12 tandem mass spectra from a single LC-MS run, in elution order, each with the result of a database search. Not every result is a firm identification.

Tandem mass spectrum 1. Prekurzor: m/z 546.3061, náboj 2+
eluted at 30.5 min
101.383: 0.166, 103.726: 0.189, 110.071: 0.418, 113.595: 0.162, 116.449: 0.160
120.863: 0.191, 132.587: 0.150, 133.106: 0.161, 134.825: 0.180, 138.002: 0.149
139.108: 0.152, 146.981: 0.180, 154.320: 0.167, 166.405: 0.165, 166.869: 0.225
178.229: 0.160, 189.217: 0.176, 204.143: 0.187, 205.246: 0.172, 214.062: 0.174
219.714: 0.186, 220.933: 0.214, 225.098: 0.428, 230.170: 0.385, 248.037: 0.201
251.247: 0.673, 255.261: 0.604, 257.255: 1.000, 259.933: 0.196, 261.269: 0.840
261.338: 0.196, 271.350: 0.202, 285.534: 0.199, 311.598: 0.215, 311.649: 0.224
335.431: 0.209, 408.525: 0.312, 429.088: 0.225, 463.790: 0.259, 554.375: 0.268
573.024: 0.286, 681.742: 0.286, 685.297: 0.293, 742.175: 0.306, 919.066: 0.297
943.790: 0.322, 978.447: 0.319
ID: unidentified

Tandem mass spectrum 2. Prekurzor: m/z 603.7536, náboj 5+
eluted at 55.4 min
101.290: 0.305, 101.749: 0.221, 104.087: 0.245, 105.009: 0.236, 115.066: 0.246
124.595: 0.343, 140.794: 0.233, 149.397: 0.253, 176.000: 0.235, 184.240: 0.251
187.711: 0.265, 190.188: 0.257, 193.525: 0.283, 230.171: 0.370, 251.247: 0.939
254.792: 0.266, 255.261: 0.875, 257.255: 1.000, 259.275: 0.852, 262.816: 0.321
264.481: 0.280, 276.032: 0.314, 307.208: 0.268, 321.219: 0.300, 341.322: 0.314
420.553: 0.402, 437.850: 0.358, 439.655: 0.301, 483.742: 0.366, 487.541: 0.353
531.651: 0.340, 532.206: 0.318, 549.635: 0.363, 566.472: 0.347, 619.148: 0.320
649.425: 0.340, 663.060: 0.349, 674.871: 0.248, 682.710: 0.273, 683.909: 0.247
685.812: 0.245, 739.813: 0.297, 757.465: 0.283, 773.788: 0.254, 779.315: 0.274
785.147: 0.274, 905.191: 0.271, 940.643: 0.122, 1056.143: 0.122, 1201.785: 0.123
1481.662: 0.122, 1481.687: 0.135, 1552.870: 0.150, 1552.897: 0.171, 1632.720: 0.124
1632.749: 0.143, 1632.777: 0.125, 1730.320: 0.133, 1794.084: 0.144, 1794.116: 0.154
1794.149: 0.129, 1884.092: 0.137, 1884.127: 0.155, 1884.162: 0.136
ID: unknown

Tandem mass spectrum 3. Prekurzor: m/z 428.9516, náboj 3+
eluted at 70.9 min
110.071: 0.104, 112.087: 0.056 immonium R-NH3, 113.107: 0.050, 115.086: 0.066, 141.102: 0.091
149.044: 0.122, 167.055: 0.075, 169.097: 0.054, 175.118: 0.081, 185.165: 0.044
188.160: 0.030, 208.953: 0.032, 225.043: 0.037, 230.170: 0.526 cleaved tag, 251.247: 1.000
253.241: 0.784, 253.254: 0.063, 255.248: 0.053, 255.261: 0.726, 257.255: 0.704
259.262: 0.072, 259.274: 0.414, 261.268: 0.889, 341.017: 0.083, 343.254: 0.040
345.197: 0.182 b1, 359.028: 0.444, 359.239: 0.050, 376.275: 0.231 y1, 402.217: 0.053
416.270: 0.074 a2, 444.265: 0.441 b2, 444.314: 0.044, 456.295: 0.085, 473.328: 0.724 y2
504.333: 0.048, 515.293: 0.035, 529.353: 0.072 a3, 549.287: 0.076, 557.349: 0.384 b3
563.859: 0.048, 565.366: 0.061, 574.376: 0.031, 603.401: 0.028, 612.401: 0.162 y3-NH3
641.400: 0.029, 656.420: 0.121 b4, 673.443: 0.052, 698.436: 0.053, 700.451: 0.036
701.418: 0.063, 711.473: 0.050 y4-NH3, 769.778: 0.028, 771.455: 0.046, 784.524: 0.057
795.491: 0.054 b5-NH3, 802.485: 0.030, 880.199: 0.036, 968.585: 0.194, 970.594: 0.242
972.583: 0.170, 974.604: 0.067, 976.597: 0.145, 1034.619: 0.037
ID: [+229.1629]-DVLVRPK[+229.1629]
ID confidence: 0.90

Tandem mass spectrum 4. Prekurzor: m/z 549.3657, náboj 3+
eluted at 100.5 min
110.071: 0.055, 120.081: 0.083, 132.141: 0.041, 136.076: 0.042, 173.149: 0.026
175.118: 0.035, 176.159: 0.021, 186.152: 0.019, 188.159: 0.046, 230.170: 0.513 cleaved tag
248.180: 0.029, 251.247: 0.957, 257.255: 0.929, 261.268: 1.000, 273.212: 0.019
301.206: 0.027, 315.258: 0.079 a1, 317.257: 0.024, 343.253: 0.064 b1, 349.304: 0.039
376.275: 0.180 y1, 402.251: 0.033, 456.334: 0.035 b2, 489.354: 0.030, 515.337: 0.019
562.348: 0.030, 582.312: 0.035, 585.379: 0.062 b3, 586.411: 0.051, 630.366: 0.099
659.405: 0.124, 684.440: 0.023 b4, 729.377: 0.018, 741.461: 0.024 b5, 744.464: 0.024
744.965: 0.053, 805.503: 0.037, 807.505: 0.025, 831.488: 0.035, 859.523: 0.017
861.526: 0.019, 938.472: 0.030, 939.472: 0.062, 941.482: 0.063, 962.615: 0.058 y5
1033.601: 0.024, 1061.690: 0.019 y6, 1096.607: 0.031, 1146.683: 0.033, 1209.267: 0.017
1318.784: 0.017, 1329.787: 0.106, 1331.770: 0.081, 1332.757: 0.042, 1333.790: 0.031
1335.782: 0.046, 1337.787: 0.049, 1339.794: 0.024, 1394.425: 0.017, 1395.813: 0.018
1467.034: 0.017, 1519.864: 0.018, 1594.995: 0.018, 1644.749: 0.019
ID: [+229.1629]-LLEVGATK[+229.1629]K[+229.1629]
ID confidence: 0.80

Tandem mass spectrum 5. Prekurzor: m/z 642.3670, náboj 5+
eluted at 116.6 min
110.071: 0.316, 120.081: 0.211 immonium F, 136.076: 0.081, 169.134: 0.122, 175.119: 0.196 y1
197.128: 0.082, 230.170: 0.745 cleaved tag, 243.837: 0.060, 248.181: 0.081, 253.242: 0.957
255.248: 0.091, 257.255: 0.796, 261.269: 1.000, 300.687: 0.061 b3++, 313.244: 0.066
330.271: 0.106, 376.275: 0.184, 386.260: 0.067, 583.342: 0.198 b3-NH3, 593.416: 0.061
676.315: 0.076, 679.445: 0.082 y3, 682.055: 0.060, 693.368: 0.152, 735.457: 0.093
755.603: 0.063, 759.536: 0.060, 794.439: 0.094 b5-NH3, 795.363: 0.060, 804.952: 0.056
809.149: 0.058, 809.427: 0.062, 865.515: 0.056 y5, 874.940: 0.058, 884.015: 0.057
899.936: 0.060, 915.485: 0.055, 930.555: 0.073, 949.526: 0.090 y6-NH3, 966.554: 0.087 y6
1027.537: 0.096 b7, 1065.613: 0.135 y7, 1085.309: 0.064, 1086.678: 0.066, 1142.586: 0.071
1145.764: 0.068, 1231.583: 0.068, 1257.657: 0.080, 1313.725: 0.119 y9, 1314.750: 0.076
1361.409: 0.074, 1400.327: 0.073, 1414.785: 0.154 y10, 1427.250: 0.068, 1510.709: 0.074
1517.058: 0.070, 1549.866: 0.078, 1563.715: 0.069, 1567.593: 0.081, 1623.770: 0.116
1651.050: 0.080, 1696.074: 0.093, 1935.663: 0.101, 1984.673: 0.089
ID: [+229.1629]-VRDPNTDNVK[+229.1629]PVTFTVTADK[+229.1629]FR
ID confidence: 0.90

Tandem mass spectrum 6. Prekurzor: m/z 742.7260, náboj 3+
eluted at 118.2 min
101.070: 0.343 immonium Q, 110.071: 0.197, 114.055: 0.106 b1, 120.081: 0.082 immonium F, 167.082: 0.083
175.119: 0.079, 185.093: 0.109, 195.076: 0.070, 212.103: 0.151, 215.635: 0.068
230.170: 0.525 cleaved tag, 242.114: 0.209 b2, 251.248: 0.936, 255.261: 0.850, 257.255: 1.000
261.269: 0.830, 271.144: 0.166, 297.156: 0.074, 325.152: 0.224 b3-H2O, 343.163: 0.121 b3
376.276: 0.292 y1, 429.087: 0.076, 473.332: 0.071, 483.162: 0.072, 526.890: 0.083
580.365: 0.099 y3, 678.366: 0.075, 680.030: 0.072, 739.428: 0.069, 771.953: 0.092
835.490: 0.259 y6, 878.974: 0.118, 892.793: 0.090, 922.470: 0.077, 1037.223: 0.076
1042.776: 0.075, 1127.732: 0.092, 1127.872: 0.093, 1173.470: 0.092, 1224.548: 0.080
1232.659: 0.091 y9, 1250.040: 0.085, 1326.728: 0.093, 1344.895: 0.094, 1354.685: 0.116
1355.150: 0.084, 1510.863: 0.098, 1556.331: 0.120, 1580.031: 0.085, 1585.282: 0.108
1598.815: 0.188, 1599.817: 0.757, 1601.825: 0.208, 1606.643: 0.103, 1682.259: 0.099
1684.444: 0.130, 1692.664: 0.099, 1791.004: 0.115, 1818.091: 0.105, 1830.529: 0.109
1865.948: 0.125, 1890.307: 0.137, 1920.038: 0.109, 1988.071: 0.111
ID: [+42.0106]-AQTQPAQARPWNPSAGFK[+229.1629]
ID confidence: 0.80

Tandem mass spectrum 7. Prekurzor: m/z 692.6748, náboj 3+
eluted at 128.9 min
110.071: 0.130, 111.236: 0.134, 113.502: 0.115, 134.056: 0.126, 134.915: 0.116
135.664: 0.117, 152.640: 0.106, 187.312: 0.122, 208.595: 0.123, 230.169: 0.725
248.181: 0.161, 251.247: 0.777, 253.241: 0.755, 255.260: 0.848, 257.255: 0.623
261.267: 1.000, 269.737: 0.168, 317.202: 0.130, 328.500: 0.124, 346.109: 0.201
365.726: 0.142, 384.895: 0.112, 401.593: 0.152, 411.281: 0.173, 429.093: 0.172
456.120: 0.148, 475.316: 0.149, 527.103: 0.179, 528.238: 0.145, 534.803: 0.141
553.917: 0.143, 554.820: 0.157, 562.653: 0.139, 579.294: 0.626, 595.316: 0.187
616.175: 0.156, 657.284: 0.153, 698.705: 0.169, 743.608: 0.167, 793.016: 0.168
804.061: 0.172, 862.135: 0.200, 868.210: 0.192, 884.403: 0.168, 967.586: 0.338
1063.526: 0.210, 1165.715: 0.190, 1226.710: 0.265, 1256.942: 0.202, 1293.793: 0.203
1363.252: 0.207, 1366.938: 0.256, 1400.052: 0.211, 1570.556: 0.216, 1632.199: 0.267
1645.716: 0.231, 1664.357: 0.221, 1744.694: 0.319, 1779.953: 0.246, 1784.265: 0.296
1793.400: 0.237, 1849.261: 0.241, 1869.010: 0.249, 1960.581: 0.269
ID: unassigned

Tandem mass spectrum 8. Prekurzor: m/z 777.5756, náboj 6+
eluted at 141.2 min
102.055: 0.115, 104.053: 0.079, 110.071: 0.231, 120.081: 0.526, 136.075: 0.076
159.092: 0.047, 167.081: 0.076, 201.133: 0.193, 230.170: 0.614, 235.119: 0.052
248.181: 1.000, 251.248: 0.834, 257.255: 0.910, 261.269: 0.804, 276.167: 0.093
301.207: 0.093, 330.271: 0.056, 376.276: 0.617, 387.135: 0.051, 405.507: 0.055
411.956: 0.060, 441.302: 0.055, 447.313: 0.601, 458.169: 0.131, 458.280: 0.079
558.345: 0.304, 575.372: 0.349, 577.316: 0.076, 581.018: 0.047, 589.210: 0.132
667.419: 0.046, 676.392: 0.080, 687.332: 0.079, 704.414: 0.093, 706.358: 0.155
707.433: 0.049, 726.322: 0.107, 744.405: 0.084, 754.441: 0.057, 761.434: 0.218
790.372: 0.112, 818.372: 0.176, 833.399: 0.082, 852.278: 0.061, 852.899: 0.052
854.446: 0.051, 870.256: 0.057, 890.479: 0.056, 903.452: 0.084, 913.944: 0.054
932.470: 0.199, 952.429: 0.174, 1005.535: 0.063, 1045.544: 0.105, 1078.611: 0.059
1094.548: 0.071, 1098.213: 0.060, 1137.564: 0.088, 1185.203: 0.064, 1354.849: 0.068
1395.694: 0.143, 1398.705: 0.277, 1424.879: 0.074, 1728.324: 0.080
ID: unidentified

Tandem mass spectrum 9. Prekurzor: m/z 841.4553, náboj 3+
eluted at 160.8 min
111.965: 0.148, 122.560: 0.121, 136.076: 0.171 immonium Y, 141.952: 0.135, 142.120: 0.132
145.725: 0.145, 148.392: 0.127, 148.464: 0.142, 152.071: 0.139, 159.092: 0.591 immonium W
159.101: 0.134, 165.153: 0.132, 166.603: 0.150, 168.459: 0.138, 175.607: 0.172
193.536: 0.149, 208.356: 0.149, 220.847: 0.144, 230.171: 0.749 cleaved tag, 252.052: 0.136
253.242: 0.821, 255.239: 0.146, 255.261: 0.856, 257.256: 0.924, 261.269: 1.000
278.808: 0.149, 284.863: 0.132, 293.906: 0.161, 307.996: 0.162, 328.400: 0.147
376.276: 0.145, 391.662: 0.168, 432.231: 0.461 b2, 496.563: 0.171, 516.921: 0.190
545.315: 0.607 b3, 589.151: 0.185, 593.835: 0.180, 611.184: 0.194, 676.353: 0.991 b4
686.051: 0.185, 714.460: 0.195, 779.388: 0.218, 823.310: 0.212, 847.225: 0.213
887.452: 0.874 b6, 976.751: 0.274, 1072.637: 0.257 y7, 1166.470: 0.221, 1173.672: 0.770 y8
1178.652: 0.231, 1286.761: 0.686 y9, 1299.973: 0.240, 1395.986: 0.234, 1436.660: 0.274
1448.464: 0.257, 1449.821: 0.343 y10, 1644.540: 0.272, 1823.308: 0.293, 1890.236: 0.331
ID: [+229.1629]-SDLMPNWYITSENLK[+229.1629]PR
ID confidence: 0.98

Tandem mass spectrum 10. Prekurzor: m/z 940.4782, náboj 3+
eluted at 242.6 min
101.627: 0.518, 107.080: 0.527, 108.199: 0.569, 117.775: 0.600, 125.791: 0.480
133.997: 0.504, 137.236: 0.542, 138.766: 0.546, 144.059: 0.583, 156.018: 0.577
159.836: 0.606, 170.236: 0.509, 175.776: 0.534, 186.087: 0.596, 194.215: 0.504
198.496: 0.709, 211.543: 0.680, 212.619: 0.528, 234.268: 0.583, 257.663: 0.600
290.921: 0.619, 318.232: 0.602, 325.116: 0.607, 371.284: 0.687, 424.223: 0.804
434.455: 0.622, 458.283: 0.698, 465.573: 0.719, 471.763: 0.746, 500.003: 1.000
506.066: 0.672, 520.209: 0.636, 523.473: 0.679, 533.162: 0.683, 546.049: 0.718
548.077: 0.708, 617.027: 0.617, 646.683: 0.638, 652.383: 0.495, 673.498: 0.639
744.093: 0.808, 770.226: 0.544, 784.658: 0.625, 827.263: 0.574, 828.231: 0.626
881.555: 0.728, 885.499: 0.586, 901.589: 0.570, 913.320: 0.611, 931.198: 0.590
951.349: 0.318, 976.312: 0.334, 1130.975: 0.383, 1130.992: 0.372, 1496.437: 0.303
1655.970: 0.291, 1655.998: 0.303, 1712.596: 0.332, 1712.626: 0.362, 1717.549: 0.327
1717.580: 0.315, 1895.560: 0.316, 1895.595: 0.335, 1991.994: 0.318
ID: none found

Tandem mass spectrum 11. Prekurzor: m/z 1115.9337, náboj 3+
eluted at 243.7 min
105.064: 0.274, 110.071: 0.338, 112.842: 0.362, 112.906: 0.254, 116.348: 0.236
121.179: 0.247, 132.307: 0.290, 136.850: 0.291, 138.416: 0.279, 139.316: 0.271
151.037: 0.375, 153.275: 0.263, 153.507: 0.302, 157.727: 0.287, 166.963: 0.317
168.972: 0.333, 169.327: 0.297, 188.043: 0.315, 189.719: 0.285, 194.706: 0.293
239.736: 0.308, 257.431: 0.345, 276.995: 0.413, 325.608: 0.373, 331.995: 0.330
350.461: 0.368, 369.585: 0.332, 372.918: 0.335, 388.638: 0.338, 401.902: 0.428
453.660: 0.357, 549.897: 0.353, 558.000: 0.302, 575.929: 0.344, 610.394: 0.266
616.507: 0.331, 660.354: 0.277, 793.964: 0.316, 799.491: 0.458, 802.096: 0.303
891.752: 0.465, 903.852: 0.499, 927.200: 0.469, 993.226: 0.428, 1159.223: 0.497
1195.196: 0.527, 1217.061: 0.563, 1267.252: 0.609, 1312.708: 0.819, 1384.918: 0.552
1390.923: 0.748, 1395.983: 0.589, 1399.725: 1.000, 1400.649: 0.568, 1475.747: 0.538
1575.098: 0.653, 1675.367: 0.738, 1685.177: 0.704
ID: no reliable match

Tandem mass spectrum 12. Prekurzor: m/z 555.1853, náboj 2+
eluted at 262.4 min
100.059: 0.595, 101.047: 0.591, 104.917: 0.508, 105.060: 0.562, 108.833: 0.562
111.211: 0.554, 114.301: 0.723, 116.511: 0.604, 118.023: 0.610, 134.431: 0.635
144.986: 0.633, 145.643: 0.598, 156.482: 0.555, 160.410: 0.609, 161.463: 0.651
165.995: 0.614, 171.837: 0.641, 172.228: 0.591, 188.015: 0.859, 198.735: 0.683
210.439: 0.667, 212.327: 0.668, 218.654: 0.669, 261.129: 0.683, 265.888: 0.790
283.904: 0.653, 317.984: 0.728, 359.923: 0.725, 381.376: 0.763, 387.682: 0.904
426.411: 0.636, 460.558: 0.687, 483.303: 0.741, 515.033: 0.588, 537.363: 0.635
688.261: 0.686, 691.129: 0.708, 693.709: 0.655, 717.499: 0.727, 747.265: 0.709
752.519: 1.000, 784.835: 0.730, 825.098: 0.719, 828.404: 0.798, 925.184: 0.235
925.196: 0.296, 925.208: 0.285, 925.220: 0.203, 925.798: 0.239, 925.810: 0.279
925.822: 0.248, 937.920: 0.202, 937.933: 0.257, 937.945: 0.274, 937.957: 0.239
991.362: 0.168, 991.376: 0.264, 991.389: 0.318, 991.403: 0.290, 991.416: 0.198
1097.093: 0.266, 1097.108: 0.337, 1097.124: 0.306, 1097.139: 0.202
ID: none found

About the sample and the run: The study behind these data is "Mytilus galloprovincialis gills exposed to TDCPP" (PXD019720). The biological source of the sample is Mytilus galloprovincialis. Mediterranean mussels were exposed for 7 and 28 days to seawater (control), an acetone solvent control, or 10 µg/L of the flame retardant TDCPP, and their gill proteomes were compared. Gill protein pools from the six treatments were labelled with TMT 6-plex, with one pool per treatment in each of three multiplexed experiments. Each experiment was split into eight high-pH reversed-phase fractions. Sample conditions: run type: fraction series; material: gills; mixed conditions: control, solvent control (acetone) and TDCPP 10 µg/L at 7 and 28 days; extract: high pH reversed-phase peptide fraction; fraction: fraction 7. Proteins were subjected to digestion with trypsin. Data were collected on LTQ Orbitrap Elite.